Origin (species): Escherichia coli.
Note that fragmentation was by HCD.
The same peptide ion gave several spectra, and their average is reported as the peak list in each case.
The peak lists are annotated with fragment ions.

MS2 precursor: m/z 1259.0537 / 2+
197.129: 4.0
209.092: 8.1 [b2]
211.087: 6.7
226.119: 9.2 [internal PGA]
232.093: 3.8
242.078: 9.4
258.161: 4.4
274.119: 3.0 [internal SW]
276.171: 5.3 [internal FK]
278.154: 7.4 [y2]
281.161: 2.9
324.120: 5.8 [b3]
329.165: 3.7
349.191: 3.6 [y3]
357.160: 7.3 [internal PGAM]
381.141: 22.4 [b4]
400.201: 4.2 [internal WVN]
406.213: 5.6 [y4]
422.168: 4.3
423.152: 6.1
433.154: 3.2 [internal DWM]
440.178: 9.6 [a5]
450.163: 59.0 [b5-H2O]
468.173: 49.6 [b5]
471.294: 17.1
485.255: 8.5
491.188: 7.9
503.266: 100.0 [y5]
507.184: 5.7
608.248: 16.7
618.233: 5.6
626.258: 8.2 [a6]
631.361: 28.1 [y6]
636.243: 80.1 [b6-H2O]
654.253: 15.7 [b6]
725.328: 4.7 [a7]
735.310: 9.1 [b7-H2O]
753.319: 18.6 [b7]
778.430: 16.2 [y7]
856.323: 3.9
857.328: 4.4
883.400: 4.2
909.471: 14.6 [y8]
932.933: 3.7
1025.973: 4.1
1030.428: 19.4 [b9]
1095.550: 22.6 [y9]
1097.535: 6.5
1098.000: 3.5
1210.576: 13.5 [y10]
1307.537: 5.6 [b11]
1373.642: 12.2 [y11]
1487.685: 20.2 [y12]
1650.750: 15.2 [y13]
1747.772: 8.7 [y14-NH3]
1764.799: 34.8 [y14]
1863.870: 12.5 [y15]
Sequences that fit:
- Q(-17.03)PDGSWVNYNYDWMFKPGAMK, 99%
Monoisotopic mass: 2516.0929 Da | Cleavages seen: 18 of 20 | Stretches of unproven order: Q1-P2, M20-K21